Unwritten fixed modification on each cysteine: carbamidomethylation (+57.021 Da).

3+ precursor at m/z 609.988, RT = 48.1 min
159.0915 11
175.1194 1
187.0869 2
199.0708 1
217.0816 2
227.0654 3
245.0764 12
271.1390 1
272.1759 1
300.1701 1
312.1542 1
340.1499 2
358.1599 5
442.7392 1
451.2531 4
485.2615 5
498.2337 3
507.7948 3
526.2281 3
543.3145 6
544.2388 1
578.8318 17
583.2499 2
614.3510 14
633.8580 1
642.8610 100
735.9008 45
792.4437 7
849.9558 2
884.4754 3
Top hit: EDLWGAAALPWRSLSR, 0.99
Chemical formula: C83H126N24O23
Cleavages seen: 10 of 15
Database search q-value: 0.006
Observed mass: 1826.942 Da
Residues whose order the peaks leave open: P10-S15
Interpreted peaks: 175.1194 [y1]; 451.2531 [y7^2]; 507.7948 [y8^2]; 543.3145 [y9^2]; 578.8318 [y10^2]; 614.3510 [y11^2]; 642.8610 [y12^2]; 735.9008 [y13^2]; 792.4437 [y14^2]; 849.9558 [y15^2]; 245.0764 [b2]; 358.1599 [b3]; 544.2388 [b4]; 884.4754 [y7-NH3]; 442.7392 [y7-NH3^2]; 633.8580 [y12-H2O^2]; 227.0654 [b2-H2O]; 340.1499 [b3-H2O]; 526.2281 [b4-H2O]; 583.2499 [b5-H2O]; 217.0816 [a2]; 271.1390 [int. GAAA]; 272.1759 [int. LW-CO]; 300.1701 [int. LW]; 159.0915 [imm W]

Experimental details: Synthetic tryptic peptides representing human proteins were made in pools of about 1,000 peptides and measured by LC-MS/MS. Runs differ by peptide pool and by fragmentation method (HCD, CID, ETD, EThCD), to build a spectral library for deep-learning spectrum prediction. Sample details: run type: standard; material: synthetic tryptic peptide pool. Instrument used: Orbitrap Fusion ETD. Fragmentation used: HCD. No biological sample was used; the peptides were synthesised.